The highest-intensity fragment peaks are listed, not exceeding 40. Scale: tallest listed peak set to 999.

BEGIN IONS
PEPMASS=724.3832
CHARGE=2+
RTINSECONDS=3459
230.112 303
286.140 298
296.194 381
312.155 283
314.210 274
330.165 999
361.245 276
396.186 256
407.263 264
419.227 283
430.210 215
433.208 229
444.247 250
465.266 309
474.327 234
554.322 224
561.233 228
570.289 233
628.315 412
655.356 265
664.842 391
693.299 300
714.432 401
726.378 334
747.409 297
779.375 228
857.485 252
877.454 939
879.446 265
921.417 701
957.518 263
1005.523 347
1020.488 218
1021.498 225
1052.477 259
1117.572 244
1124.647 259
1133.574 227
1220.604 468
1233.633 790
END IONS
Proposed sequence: TLDLQGC(+57.02)WLLTK (prob. 99%)
Formula: C65H106N16O19S
Calculated monoisotopic mass: 1446.7541 Da
Matched intensity: 28%
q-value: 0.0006
Order taken from the database: T1-L2, G6-W8, L10-K12
What each peak is:
- b3-H2O, 312.155
- b3, 330.165
- y3, 361.245
- y4, 474.327
- y7, 877.454
- y8, 1005.523
- y10, 1233.633
Likely co-fragmented peptide: LLSLVDLASDESGK [z=2] - b3 314.210, y9 921.417, y10 1020.488, y11 1133.574, y12 1220.604

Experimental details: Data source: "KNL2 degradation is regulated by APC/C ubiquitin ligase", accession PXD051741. The sample was taken from Arabidopsis thaliana. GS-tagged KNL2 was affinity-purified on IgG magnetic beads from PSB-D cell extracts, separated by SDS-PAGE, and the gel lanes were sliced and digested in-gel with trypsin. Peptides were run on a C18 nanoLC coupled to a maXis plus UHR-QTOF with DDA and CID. Conditions of this sample: extract: IgG bead affinity purification, in-gel tryptic digest. The digestion used trypsin. Instrument of acquisition: maXis.